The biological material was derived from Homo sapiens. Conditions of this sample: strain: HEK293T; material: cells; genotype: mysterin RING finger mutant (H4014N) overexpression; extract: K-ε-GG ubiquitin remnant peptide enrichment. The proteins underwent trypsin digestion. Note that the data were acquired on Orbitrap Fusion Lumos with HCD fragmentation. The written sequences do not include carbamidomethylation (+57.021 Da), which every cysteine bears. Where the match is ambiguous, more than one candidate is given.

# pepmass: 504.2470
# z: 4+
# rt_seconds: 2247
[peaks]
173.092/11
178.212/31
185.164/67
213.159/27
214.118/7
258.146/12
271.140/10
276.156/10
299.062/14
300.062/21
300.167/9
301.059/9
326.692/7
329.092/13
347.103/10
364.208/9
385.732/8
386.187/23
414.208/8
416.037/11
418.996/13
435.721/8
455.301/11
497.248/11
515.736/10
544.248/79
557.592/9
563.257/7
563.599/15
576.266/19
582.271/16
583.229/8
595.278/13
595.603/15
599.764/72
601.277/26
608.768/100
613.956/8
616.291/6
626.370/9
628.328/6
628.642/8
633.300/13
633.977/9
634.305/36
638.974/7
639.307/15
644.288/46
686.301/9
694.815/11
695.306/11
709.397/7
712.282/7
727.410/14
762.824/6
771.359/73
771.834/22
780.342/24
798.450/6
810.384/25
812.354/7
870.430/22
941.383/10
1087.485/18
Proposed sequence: VLK(gg)GNTAEGCVHETQEK (99%)
Modified residues: a diglycine remnant of ubiquitin on K3 | Error: +0.2 ppm | Share of listed intensity explained: 70% | Backbone bonds with an ion: 12 of 16 | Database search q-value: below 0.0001 | Protein: Myb-binding protein 1A (MYBBP1A, Q9BQG0) | Precursor neutral mass: 2012.959 Da | Residues whose order the peaks leave open: G4-N5, E13-Q15, E16-K17
Peak annotations:
y10(2+) 608.768
y9(2+) 544.248
y6 771.359
y10-H2O(2+) 599.764
a2 185.164
y11(2+) 644.288
y5 634.305
b2 213.159
y15(3+) 601.277
y14(2+) 780.342
y6(2+) 386.187
y14-NH3(2+) 771.834
y7 870.430
y9 1087.485
y16(3+) M+1 639.307
b6 727.410
EGC-H2O internal 329.092
y2-H2O 258.146
b3 455.301
TA internal 173.092
y12(2+) 694.815
EGC internal 347.103
y8(2+) 515.736
y2 276.156
b6(2+) 364.208
b5 626.370
y12-NH3(2+) 686.301
K(gg)G internal 300.167
K(gg)GN internal 414.208
y7(2+) 435.721
y16(3+) 638.974
b6-H2O 709.397
b7 798.450
y5-H2O 616.291